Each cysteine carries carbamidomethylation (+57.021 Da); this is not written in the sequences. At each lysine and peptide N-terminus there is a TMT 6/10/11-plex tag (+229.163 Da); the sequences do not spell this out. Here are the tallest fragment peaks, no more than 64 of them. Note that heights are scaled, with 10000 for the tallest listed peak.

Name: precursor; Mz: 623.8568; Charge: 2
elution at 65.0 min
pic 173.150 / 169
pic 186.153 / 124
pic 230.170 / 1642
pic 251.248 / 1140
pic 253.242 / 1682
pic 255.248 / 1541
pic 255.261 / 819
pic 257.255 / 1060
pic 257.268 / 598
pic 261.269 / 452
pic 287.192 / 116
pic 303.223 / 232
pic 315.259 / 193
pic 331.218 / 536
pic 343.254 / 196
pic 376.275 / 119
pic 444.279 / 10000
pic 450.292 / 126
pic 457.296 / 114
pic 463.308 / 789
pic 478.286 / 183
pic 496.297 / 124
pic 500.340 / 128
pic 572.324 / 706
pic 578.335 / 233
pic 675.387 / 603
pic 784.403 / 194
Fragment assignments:
tag ion	230.17
a1	315.26
b1	343.25
y1	376.28
b2	457.30
y2	463.31
b3	572.32
y3	578.34
y4	675.39
b5	784.40
Interpretation: INDPN(deam)SK - 0.90
Modified residues: deamidation on N5; Explained intensity: 20%; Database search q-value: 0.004; Species: Cyprinodon variegatus

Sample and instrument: This one is from Cyprinodon variegatus. The digest was prepared with trypsin. What were the spectra measured on? LTQ Orbitrap Elite.